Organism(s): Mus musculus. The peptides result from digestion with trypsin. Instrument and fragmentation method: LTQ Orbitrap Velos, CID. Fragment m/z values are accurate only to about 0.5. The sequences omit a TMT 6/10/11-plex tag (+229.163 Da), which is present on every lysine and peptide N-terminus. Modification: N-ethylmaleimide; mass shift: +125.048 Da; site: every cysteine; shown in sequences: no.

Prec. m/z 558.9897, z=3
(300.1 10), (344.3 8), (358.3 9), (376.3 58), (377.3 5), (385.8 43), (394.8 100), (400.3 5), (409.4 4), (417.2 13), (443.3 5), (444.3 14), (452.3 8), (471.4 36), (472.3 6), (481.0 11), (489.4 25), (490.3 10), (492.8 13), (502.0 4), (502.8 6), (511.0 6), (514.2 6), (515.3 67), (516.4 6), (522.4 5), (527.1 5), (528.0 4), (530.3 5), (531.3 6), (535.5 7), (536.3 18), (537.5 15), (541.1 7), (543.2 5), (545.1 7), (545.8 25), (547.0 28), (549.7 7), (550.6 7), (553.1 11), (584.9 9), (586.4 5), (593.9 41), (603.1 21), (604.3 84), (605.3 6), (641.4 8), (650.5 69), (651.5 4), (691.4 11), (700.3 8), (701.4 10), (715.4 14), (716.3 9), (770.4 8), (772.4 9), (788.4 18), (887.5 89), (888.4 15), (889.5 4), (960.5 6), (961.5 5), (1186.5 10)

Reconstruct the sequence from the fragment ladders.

The neutral mass calculated from the precursor m/z 558.9897 and charge 3+ is 1673.947 Da.

y series, read from the C-terminus, starting from water plus a proton (19.018):
y1 376.3: +357.3 = K(+229.16)
y2 489.4: +113.1 = L/I
y3 604.3: +114.9 = D
y4 691.4: +87.1 = S
y5 788.4: +97.0 = P
y7 960.5: +172.1 = perhaps A + T, or D + G (order unknown)
Going from the last y ion to the whole peptide (MH+): 714.5 = perhaps K(+229.16) + Q, after taking off the terminal +229.16 (order unknown)

From a start of one proton (1.007), the b ions read from the N-terminal end:
b(n) 715.4: +714.4 = perhaps K(+229.16) + Q, after taking off the terminal +229.16 (order unknown)
b(n) 772.4: +57.0 = G
b(n) 887.5: +115.1 = D
b(n) 1186.5: +299.0 = perhaps A + C(+125.05), or L/I + W (order unknown)
Between the last b ion and the whole peptide (MH+ - H2O): 470.4 = perhaps K(+229.16) + L/I (order unknown)

Result: [714.4 Da]GDPSDLK, incomplete where a mass is shown. L stands for leucine or isoleucine, which have the same mass.

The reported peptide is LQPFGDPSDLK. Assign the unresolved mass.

714.4 Da is (+229.16)-LQPF, whose residues add up to 714.427.
Total: 1673.939 Da calculated, 1673.947 Da from the precursor.

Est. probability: 0.99
Peak identities: {"y1-18 or b4^2+": 358.3, "y1": 376.3, "y1 iso1": 377.3, "y5-18^2+": 385.8, "y5^2+": 394.8, "b6^2+": 444.3, "y6^2+": 452.3, "b2 or y2-18": 471.4, "y7^2+": 481.0, "y2": 489.4, "y2 iso1": 490.3, "b7^2+": 492.8, "b8^2+": 536.3, "prec-18^3+": 553.1, "b9-18^2+": 584.9, "y3-18": 586.4, "b9^2+": 593.9, "y9^2+": 603.1, "y3": 604.3, "y3 iso1": 605.3, "b10-18^2+": 641.4, "b10^2+": 650.5, "y4": 691.4, "b4": 715.4, "y5-18": 770.4, "b5": 772.4, "y5": 788.4, "b6": 887.5, "b6 iso1": 888.4, "y7": 960.5, "y7 iso1": 961.5, "b9": 1186.5}